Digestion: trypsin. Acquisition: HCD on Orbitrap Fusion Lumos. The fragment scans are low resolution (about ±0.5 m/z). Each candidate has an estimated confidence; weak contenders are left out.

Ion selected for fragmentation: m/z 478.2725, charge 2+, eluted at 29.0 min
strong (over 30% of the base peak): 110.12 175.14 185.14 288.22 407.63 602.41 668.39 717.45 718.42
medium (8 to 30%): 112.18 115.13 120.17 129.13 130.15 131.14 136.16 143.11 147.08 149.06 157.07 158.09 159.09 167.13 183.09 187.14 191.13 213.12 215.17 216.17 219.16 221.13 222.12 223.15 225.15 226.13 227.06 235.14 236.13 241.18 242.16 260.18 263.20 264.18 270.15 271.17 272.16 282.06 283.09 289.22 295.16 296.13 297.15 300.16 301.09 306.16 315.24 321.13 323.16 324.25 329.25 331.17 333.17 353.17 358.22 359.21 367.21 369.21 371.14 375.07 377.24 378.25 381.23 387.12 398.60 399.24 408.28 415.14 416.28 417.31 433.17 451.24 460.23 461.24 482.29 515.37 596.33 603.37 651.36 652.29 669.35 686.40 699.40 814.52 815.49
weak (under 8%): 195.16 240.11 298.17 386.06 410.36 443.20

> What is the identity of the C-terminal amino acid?
The residue is arginine (R).

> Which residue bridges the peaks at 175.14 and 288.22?
The spacing comes out at 113.08. That corresponds to leucine or isoleucine (L/I), residue mass 113.08.

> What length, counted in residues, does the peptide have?
8 residues.

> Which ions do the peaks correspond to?
175.14 y1 +R | 288.22 y2 +L | 686.40 y6 | 270.15 b2 +RL | 367.21 b3 +P | 482.29 b4 +D | 668.39 b6 +AD | 386.06 y3-NH3 | 651.36 b6-NH3 | 129.13 a1 | 669.35 b6 isotope

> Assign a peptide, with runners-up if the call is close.
RLPDADLR, probability 0.90